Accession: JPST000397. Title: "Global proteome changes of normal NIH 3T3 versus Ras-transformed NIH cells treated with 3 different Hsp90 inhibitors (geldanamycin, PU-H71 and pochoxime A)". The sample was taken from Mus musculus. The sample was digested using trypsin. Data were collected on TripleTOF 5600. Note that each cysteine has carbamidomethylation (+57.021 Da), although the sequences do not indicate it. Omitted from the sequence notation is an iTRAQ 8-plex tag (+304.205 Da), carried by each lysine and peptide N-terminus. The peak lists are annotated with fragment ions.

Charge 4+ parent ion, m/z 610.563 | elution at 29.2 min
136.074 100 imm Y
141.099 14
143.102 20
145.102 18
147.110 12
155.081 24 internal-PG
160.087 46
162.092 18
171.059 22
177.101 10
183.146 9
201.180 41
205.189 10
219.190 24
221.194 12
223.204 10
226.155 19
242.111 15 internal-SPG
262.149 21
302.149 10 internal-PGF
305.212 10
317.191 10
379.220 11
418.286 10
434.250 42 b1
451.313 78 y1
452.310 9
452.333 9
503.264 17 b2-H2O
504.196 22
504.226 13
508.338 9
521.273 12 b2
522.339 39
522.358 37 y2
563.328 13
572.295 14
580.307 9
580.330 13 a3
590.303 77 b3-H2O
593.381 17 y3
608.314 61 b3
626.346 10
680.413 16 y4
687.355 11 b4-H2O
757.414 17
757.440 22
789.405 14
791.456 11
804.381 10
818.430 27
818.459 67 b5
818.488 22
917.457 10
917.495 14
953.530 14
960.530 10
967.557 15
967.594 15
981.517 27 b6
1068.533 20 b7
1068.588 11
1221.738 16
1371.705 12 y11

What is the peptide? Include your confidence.
ESSPLYSPGFSDSTSAAK [99%]

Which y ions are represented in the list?
y1, y2, y3, y4 and y11.

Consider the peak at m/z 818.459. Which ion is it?
The ion observed at m/z 818.459 is b5. It represents the first 5 residues (ESSPL), charge 1+.

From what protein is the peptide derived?
Microtubule-associated protein 1B (Map1b, P14873), residues 1787 to 1804.